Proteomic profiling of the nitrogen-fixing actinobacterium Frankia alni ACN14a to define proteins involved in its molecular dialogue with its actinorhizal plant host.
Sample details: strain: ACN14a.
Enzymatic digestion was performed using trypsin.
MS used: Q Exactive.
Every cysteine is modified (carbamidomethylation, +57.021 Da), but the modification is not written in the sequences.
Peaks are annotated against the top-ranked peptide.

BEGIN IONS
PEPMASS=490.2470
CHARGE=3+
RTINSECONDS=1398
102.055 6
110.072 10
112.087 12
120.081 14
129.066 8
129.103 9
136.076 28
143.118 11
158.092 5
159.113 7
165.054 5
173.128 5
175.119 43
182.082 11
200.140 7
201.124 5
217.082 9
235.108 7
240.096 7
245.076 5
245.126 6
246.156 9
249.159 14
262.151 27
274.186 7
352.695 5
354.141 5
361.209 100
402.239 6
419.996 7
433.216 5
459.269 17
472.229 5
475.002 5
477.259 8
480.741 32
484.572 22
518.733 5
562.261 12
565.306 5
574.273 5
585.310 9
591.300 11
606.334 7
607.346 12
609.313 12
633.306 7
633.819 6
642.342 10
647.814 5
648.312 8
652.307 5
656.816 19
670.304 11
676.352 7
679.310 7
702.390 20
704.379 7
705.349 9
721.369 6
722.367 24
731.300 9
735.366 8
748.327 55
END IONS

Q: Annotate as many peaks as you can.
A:
mz,ion
175.119,y1 +R
361.209,y5^2
656.816,y10^2
433.216,b3 +RFE
562.261,b4 +E
633.306,b5 +A
748.327,b6 +D
647.814,b10^2
158.092,y1-NH3
477.259,y3-NH3
591.300,y4-NH3
704.379,y5-NH3
352.695,y5-NH3^2
574.273,y9-H2O^2
648.312,y10-NH3^2
731.300,b6-NH3
484.572,prec-NH3^3
102.055,imm E
112.087,imm R-NH3
120.081,imm F
136.076,imm Y

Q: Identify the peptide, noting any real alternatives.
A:
* RFEEADLNYRR 0.99

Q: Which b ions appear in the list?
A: b3, b4, b5, b6 and b10.

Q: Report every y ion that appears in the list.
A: y1, y5 and y10.

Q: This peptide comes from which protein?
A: Uncharacterized protein (FRAAL5636, Q0RE43), residues 1105 to 1115.